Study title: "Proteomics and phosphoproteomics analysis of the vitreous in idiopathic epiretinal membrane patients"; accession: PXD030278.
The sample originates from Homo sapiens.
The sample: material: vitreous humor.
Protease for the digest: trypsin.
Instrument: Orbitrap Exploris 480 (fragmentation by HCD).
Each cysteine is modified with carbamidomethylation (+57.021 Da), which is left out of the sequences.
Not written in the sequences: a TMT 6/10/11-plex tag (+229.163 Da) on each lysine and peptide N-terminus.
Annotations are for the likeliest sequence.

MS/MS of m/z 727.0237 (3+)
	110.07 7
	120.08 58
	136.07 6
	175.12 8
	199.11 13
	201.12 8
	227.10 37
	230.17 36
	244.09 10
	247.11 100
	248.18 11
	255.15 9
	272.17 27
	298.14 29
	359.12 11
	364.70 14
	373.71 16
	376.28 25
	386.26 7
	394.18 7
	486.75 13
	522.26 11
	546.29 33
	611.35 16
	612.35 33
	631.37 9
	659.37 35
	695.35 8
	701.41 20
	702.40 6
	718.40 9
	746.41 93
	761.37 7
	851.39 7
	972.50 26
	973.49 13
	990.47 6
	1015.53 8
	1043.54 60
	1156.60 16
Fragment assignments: {"imm(F)": 120.08, "internal-PE-CO": 199.11, "internal-IS": 201.12, "internal-PE": 227.10, "intact tag": 230.17, "internal-ADG": 244.09, "y(2)": 247.11, "internal-PEA": 298.14, "internal-DGAD": 359.12, "b(2)": 386.26, "y(3)": 394.18, "b(3)": 546.29, "b(4)": 659.37, "b(5)": 746.41, "b(7)": 972.50, "b(8)": 1043.54, "b(9)": 1156.60}
Proposed peptide: GVCISPEAIVTADGADFPM
Conf.: very strong
PTMs: only the fixed ones
Elemental formula: C92[13C]4H152N21[15N]O31S2
Monoisotopic mass: 2178.0540 Da
Mass error: -2.2 ppm
Backbone bonds with an ion: 9 of 18
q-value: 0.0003
Species: Homo sapiens
Observed mass: 2178.049 Da
Cleavage: one end was not made by the enzyme
Order not shown by the fragments: G1-V2, P6-E7, V10-D16, P18-M19